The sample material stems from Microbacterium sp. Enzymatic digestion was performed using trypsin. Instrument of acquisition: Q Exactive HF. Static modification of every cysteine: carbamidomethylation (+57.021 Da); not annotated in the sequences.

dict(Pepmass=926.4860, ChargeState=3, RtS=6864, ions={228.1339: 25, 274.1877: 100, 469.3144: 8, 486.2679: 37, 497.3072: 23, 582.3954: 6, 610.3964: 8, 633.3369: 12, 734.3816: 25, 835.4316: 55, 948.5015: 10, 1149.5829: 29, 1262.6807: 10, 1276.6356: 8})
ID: AVGVGIIGAGNISDQYLSNLTTFPDVR (0.90)
PTMs: none
Monoisotopic mass: 2776.4396 Da
Precursor mass error: -1.2 ppm
Matched intensity: 98%
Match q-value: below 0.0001
Observed mass: 2776.436 Da
Order taken from the database: A1-G3, V4-I6, G8-Y16, S18-N19, P24-D25, V26-R27
Assigned peaks:
* 274.1877 = y2
* 486.2679 = y4
* 633.3369 = y5
* 734.3816 = y6
* 835.4316 = y7
* 948.5015 = y8
* 1149.5829 = y10
* 1262.6807 = y11
* 228.1339 = b3
* 497.3072 = b6
* 610.3964 = b7
* 469.3144 = a6
* 582.3954 = a7